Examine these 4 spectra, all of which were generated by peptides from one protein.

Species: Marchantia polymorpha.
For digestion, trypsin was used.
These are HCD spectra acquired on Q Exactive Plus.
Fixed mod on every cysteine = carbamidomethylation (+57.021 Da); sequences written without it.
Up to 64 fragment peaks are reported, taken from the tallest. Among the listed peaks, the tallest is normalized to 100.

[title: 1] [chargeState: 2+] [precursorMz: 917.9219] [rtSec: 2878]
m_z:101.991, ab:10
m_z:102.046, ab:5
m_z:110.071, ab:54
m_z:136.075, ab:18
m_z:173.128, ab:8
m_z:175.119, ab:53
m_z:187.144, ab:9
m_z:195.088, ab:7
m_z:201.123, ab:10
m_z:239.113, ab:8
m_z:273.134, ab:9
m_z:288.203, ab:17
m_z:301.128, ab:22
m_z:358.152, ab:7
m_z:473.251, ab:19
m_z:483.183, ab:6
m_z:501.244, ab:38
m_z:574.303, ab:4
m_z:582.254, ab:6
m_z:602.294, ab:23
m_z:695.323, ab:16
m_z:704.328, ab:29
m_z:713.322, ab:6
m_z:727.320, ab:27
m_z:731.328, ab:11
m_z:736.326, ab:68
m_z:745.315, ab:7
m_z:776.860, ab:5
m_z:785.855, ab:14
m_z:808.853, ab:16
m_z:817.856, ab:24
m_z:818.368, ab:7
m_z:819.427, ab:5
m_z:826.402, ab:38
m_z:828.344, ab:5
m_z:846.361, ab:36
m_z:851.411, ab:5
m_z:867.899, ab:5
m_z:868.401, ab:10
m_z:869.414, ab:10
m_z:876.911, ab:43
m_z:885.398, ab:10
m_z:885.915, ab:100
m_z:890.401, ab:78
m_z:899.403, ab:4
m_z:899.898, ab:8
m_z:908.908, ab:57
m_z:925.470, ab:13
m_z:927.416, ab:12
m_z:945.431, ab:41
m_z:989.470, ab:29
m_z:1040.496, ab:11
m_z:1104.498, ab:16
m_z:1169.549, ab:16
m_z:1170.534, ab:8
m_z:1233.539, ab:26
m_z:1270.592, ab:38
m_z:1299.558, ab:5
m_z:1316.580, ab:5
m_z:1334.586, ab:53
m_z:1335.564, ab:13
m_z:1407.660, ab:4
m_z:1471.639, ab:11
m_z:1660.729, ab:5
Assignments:
y1 +R 175.119
y7 890.401
y8 +V 989.470
y9 +D 1104.498
y10 +E 1233.539
y11 +T 1334.586
y12 +H 1471.639
y12 2+ 736.326
y13 2+ +Y 817.856
b2 +SL 201.123
b4 +YH 501.244
b5 +T 602.294
b6 +E 731.328
b7 +D 846.361
b8 +V 945.431
b10 +PQ 1170.534
b14 1660.729
y7-CH4SO 826.402
y8-CH4SO 925.470
y9-CH4SO 1040.496
y11-CH4SO 1270.592
y11-H2O 1316.580
y12-CH4SO 2+ 704.328
y12-H2O 2+ 727.320
y13-CH4SO 2+ 785.855
y13-H2O 2+ 808.853
b6-H2O 713.322
b7-H2O 828.344
b8-H2O 927.416
a2 173.128
a4 473.251
a7 818.368
precursor-CH4SO 2+ 885.915
precursor-H2O 2+ 908.908
internal-HT 239.113
internal-YH-CO 273.134
internal-YH 301.128
internal-HTED 483.183
Imm-H 110.071
Imm-Y 136.075
First choice: SLYHTEDVPQEM[Oxidation]VDR
P(correct): 0.99

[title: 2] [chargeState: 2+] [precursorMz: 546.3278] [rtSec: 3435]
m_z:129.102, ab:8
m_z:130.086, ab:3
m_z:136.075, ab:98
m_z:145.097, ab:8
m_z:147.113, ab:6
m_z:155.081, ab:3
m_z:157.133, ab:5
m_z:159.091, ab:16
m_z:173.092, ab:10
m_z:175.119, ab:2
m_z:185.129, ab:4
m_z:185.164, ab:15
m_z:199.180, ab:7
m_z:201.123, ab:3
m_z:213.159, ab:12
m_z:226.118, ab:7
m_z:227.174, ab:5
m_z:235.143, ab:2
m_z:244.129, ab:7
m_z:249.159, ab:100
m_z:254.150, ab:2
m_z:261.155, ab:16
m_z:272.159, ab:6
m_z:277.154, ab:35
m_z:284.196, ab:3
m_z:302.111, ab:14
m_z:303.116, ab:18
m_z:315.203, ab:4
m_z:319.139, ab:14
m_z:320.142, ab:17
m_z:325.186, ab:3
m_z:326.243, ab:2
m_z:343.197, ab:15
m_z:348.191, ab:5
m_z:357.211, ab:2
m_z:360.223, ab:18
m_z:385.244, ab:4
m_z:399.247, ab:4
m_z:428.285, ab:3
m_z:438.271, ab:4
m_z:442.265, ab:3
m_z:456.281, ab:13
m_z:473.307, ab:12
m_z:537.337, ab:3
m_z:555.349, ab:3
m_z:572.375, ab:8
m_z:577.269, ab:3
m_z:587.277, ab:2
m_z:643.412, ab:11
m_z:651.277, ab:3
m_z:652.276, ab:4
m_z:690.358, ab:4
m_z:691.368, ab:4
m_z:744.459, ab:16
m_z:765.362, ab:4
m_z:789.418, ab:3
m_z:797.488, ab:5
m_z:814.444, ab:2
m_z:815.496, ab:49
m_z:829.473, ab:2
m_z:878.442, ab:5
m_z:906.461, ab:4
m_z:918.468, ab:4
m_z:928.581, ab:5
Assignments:
y1 +K 147.113
y2 +N 261.155
y3 +V 360.223
y4 +I 473.307
y5 +V 572.375
y6 +A 643.412
y7 +T 744.459
y8 +A 815.496
y9 +L 928.581
b2 +YL 277.154
b3 +A 348.191
y1-H2O 129.102
y1-NH3 130.086
y2-NH3 244.129
y3-NH3 343.197
y4-NH3 456.281
y5-NH3 555.349
y8-H2O 797.488
y8-H2O 2+ 399.247
a2 249.159
internal-AT-CO 145.097
internal-AT-H2O 155.081
internal-LA-CO 157.133
internal-AT 173.092
internal-LA 185.129
internal-VI-CO 185.164
internal-VI 213.159
internal-TAV-H2O 254.150
internal-TAV 272.159
internal-AVI 284.196
internal-LATA 357.211
internal-TAVI 385.244
Imm-Y 136.075
First choice: YLATAVIVNK
P(correct): 0.99

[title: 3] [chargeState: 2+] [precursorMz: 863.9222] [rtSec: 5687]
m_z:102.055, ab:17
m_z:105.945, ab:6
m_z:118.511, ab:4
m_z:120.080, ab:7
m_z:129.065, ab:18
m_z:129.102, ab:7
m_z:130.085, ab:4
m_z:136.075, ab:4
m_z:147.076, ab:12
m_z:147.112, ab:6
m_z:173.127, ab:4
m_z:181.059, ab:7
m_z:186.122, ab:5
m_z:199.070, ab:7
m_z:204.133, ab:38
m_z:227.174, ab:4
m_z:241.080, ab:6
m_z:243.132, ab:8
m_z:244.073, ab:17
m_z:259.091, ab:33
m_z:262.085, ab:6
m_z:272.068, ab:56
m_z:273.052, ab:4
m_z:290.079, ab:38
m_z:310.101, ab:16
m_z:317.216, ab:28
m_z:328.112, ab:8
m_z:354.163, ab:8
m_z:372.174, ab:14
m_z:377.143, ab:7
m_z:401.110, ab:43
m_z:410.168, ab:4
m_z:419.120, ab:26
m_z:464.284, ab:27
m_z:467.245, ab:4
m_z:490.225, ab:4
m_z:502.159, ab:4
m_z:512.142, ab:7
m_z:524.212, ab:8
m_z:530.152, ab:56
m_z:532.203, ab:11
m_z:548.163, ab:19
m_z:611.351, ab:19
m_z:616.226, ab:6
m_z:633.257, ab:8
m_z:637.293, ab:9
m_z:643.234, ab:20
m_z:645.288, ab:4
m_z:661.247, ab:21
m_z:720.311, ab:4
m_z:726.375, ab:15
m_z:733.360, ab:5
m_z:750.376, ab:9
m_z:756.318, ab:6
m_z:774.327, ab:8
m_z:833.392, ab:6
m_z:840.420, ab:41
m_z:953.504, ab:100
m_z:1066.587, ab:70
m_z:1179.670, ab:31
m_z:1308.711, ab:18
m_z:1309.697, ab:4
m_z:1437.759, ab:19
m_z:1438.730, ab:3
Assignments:
y1 +K 147.112
y2 +G 204.133
y3 +L 317.216
y4 +F 464.284
y5 +F 611.351
y6 +D 726.375
y7 +N 840.420
y8 +L 953.504
y9 +I 1066.587
y10 +L 1179.670
y11 +E 1308.711
y12 +E 1437.759
b2 +EC 290.079
b3 +E 419.120
b4 +E 548.163
b5 +L 661.247
b6 +I 774.327
y1-H2O 129.102
y1-NH3 130.085
y2-H2O 186.122
b2-H2O 272.068
b3-H2O 401.110
b4-H2O 530.152
b5-H2O 643.234
b6-H2O 756.318
a1 102.055
a2 262.085
internal-LI 227.174
internal-EE-H2O 241.080
internal-EL 243.132
internal-EE 259.091
internal-EEL-H2O 354.163
internal-EEL 372.174
internal-NDF 377.143
internal-DFF 410.168
internal-LNDF 490.225
internal-NDFF 524.212
internal-CEEL 532.203
Imm-F 120.080
First choice: ECEELILNDFFLGK
P(correct): 0.99

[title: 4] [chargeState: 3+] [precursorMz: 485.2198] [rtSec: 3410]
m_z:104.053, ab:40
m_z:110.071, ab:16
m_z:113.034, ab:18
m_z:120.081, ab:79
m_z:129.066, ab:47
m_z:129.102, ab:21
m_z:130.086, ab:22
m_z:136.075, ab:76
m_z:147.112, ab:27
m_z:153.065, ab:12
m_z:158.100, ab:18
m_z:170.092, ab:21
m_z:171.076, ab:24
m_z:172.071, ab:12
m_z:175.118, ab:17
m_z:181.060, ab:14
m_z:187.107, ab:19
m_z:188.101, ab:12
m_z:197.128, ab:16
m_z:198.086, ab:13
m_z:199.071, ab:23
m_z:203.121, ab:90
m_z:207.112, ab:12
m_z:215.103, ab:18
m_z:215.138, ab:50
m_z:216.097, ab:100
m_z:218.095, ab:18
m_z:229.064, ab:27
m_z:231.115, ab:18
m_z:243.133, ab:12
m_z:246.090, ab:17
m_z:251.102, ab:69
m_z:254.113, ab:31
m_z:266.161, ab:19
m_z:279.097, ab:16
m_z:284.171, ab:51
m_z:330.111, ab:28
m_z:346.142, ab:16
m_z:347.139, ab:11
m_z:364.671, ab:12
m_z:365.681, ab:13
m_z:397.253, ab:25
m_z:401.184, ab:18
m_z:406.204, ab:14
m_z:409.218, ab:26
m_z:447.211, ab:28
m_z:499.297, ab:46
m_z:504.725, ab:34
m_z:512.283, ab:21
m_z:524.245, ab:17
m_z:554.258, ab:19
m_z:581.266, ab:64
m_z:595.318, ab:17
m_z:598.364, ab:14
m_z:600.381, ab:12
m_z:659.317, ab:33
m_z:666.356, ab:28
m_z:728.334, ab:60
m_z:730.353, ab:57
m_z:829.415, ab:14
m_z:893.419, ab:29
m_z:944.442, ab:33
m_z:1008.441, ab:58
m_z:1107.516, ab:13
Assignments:
y1 +K 147.112
y2 +H 284.171
y3 +I 397.253
y4 +D 512.283
y5 +M[Oxidation] 659.317
y6 +A 730.353
y6 2+ 365.681
y7 +Y 893.419
y7 2+ 447.211
y8 +D 1008.441
y8 2+ 504.725
y9 +V 1107.516
y9 2+ 554.258
b2 +TN 216.097
b3 +M 347.139
y1-H2O 129.102
y1-NH3 130.086
y2-H2O 266.161
y5-CH4SO 595.318
y6-CH4SO 666.356
y7-CH4SO 829.415
y8-CH4SO 944.442
b2-H2O 198.086
b2-NH3 199.071
b3-NH3 330.111
a2 188.101
internal-VD-CO 187.107
internal-MV-CO 203.121
internal-VD 215.103
internal-NM-CO 218.095
internal-MV 231.115
internal-NM 246.090
internal-DY-CO 251.102
internal-DY 279.097
internal-MVD 346.142
Imm-M 104.053
Imm-H 110.071
Imm-Y 136.075
First choice: TNMVDYAM[Oxidation]DIHK
P(correct): 0.99
Another precursor seems to contribute: ELFGDAYR, 2+, precursor 485.73. Ions: y1 175.118, b2 243.133, y3 409.218, y4 524.245, y5 581.266, y6 728.334

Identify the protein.
Eukaryotic translation initiation factor 3 subunit E (AXG93_3960s1480, A0A176VI58).

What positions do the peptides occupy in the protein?
TNMVDYAMDIHK (48-59), SLYHTEDVPQEMVDR (60-74), YLATAVIVNK (253-262), ECEELILNDFFLGK (308-321).

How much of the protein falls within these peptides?
The covered part amounts to 51 of 440 residues (12%).